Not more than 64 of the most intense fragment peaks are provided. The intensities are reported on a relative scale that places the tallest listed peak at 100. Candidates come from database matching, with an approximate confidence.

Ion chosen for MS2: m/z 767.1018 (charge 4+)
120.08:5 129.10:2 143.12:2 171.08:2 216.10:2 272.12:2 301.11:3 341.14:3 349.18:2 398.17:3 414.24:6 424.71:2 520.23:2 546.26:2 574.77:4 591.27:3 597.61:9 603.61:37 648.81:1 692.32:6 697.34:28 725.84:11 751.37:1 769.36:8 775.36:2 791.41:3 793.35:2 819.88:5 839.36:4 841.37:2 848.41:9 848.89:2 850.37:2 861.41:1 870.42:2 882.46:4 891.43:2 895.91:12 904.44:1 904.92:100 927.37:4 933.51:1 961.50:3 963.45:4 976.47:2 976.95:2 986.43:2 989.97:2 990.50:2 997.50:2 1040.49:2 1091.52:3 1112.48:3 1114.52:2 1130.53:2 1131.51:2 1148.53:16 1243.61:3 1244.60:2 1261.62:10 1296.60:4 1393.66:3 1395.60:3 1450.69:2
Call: SQEM[Oxidation]VHLVNKEPTETPDQFM[Oxidation]TADETR (confidence 0.90)
PTMs: oxidation on M4 and oxidation on M20
Elemental formula: C127H201N35O49S2
Intensity explained: 12%
Bonds covered: 11 of 25
Protein match: CD44 antigen (Cd44, P26051)
Organism: Rattus norvegicus
Order not fixed by the main ion series: S1-Q2, E3-L7, V8-E14, P16-D17, D23-E24, T25-R26
Identified fragments: immonium F 120.08, b2 216.10, y4 520.23, y5 591.27, y6 692.32, y7-CH4SO 775.36, b14^2+ 819.88, y7 839.36, b7 841.37, b15-H2O^2+ 861.41, b15^2+ 870.42, b17^2+ 976.47, y8 986.43, b9-CH4SO 990.50, b18^2+ 1040.49, b24^2+ 1395.60

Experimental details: This sample is of Rattus norvegicus origin. Sample conditions: material: decellularized polycaprolactone fiber reinforced biotube. The digesting enzyme was trypsin. Acquired on Orbitrap Fusion with HCD.